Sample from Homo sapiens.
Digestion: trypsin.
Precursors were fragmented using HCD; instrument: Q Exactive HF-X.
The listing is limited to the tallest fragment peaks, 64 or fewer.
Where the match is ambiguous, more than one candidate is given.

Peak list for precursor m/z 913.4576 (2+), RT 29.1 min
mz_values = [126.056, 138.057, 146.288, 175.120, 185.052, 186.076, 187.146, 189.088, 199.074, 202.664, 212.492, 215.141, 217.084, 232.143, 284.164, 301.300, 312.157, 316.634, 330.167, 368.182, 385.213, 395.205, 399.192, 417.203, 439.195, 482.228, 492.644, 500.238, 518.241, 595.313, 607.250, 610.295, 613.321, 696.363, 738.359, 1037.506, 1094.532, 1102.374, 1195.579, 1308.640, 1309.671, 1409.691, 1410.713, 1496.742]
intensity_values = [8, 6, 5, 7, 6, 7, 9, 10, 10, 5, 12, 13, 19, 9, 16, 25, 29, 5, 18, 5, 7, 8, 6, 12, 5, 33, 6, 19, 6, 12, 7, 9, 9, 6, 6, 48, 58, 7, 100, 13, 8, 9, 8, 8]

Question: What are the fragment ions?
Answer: y11 (1195.58), y10 (1094.53), y9 (1037.51), b3-H2O (312.16), b5-H2O (500.24), b2 (217.08), b3 (330.17), y12 (1308.64), int. TL (215.14), b4 (417.20), b2-H2O (199.07), a2 (189.09), b6-H2O (613.32), y5 (610.30), y13 (1409.69), y2 (232.14), int. TL-CO (187.15), y14 (1496.74), y3 (395.21), y1 (175.12), b4-H2O (399.19), y6 (738.36), b5 (518.24), y13-H2O++ (696.36)

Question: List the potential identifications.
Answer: DTLSTITGPTTQNTYGR
Reliability: 99%